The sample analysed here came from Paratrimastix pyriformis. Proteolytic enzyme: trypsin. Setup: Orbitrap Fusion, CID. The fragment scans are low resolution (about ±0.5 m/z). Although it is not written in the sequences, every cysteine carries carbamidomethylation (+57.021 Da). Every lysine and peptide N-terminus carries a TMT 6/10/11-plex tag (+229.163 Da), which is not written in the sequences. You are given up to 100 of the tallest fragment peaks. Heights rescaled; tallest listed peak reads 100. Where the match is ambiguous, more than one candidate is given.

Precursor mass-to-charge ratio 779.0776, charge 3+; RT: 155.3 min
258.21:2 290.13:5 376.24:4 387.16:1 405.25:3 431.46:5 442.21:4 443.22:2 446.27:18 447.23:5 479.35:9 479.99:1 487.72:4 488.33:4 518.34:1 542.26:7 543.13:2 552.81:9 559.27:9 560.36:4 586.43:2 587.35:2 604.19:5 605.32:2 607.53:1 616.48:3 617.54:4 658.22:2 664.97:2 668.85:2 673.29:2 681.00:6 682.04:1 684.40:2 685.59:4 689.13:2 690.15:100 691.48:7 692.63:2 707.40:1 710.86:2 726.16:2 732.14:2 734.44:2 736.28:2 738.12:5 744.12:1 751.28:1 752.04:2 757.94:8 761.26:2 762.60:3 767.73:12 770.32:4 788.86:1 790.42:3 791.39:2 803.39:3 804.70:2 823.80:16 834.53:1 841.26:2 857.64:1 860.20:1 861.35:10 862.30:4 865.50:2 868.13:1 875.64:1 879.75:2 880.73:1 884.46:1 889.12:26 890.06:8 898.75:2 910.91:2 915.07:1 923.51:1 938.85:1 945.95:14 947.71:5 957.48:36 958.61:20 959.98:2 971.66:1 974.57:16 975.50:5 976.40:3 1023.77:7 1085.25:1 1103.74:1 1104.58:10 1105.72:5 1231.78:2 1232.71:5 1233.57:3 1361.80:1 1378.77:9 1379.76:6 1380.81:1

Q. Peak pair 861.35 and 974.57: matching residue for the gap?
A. The gap is 113.22, which matches leucine or isoleucine (L/I), residue mass 113.08.

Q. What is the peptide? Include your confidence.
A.
1. AGFVWAIEQM[Oxidation]PGLMIGVDR | 99%

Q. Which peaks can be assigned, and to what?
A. 290.13 [y2], 446.27 [y4], 559.27 [y5], 803.39 [y7], 957.48 [y9], 479.35 [y9^2], 1104.58 [y10], 552.81 [y10^2], 1232.71 [y11], 738.12 [y13^2], 790.42 [b5], 861.35 [b6], 974.57 [b7], 616.48 [b9^2], 1378.77 [b10], 690.15 [b10^2], 823.80 [b13^2], 889.12 [b14^2], 945.95 [b15^2], 1023.77 [b17^2], 542.26 [y5-17], 586.43 [b4-18], 757.94 [b12-18^2], 447.23 [y4 M+1], 543.13 [y5-17 M+1], 560.36 [y5 M+1], 791.39 [b5 M+1], 862.30 [b6 M+1], 958.61 [y9 M+1], 975.50 [b7 M+1], 1105.72 [y10 M+1], 1233.57 [y11 M+1], 1379.76 [b10 M+1]

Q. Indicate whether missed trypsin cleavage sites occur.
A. None were missed.

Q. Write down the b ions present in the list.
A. b5, b6, b7, b9, b10, b13, b14, b15 and b17.

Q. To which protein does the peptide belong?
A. Phospholipase B-like (PAPYR_2975, A0ABQ8UNI6), residues 361 to 379.